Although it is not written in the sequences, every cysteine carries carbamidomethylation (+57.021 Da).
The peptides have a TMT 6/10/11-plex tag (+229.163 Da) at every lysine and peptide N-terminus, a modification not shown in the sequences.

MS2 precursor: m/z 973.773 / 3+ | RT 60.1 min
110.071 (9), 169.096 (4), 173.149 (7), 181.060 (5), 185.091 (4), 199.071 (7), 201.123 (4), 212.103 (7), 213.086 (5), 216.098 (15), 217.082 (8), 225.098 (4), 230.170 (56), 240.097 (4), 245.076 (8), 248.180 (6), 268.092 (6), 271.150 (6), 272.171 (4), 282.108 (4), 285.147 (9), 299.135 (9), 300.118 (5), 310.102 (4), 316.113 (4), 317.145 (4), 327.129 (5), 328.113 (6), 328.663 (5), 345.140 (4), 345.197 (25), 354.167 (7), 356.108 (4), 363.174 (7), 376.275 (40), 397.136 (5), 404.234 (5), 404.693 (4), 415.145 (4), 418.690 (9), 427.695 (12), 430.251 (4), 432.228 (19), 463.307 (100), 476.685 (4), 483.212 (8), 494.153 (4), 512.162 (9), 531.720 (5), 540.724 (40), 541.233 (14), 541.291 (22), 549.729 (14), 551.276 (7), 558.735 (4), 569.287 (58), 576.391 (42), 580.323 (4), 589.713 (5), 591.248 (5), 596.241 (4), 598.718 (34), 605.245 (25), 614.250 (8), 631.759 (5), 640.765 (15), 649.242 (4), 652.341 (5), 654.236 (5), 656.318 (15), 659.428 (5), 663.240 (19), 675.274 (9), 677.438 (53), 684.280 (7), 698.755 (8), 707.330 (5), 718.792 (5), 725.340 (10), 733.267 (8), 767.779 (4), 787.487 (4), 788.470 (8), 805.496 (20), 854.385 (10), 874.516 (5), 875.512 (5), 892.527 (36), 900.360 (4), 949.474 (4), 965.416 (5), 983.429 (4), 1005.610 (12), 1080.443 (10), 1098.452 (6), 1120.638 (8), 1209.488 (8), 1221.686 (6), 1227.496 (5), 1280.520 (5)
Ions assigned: y1 = 376.275, y2 = 463.307, y3 = 576.391, y4 = 677.438, y5 = 805.496, y6 = 892.527, y7 = 1005.610, y8 = 1120.638, y9 = 1221.686, b1 = 345.197, b2 = 432.228, b3 = 569.287, b3++ = 285.147, b4 = 656.318, b4++ = 328.663, b6++ = 476.685, b8++ = 598.718, b9++ = 663.240, b10++ = 698.755, y4-H2O = 659.428, y5-H2O = 787.487, y5-NH3 = 788.470, y6-H2O = 874.516, b3-H2O = 551.276, b5-H3PO4 = 725.340, b5-H3PO4++ = 363.174, b6-H3PO4 = 854.385, b6-H3PO4++ = 427.695, b7-H3PO4 = 983.429, b8-H3PO4 = 1098.452, b8-H3PO4++ = 549.729, b8-H2O++ = 589.713, b9-H3PO4 = 1227.496, b9-H3PO4++ = 614.250, b9-H2O++ = 654.236, b11-H2O++ = 733.267, b16-H3PO4++ = 965.416, a2 = 404.234, a3 = 541.291, internal TD-H2O = 199.071, internal LS = 201.123, internal SQ = 216.098, internal TD = 217.082, internal SH = 225.098, internal ED = 245.076, internal SQT-H2O = 299.135, internal DEA = 316.113, internal SQT = 317.145, internal QTD-H2O = 327.129, internal QTD = 345.140, H immonium = 110.071, tag ion = 230.170, y6-H2O 13C = 875.512
Candidate sequences:
1. DSHSS(ph)EEDEASSQTDLSQTISK (98%)
Bonds covered: 17 of 21; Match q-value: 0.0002; Protein's organism: Homo sapiens; Precursor neutral mass: 2918.297 Da; Order taken from the database: S5-E6, E7-D8, S11-Q13

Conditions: The sample was taken from Homo sapiens. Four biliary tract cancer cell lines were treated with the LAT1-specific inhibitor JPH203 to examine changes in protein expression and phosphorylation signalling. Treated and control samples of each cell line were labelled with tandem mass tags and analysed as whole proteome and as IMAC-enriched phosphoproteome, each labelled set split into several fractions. Experimental condition: strain: HuCCT1; material: biliary tract cancer cells; extract: IMAC phosphopeptide enrichment. Protein cleavage by trypsin. The peptides were measured on Q Exactive.